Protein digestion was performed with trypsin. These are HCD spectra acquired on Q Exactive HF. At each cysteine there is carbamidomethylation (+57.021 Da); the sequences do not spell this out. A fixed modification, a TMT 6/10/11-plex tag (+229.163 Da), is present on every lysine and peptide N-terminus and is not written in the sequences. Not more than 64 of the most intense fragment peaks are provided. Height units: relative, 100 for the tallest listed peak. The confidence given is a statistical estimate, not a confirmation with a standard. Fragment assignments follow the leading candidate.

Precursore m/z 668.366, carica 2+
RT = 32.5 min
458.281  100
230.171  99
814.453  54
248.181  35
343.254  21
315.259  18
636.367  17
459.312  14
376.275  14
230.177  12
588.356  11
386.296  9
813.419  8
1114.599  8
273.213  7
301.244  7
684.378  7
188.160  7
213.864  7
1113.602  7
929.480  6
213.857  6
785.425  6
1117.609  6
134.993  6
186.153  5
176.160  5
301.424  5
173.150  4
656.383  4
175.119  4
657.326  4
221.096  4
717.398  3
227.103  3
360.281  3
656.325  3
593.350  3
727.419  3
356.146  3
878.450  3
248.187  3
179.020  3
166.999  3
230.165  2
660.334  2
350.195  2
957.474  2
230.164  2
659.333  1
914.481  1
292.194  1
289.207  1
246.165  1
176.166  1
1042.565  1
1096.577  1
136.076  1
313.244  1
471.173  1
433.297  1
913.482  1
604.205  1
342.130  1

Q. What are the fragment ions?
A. {"intact tag": 230.171, "a1": 315.259, "int(DPE)": 342.130, "b1": 343.254, "int(PEE)": 356.146, "y1": 376.275, "b2": 458.281, "y2-64": 459.312, "int(DPEE)": 471.173, "y3-64": 588.356, "prec-64(2+)": 636.367, "a4": 656.383, "b4": 684.378, "y4-64": 717.398, "a5": 785.425, "b5": 813.419, "y5-64": 814.453, "y5": 878.450, "y6-64": 929.480}

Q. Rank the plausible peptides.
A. LDPEEM(ox)K
Reliability: probable

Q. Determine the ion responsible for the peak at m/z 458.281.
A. Peak m/z 458.281 -> b2: the first 2 residues (LD), charge 1+.

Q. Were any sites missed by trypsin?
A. Count: 0.

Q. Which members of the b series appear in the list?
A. b1, b2, b4 and b5.

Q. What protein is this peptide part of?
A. Mitochondrial import receptor subunit TOM5 homolog (Tomm5, B1AXP6), residues 11 to 17.